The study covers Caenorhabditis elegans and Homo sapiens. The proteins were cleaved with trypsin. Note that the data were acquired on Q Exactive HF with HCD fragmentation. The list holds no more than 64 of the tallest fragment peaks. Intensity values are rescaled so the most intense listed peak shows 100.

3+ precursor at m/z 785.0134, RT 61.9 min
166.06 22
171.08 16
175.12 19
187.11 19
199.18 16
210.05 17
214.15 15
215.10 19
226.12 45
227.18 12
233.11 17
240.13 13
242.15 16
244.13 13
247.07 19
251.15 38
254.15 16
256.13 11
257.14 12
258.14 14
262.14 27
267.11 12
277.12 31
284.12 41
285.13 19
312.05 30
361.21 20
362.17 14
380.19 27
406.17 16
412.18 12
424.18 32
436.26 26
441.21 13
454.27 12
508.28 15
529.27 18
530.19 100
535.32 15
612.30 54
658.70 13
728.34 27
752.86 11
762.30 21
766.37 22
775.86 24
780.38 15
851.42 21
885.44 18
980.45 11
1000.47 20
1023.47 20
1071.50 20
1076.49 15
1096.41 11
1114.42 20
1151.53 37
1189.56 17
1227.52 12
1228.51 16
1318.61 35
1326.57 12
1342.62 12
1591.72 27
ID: KEEPQPAAGDQPQSQPGEMDVD - good
Chemical formula: C96H149N27O40S
Share of listed intensity explained: 19%
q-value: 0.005
Measured neutral mass: 2352.018 Da
Assigned peaks:
215.10: y2-H2O
233.11: y2
240.13: b2-H2O
258.14: b2
612.30: b5
762.30: y7
780.38: b7
851.42: b8
1023.47: b10
1151.53: b11
1591.72: b15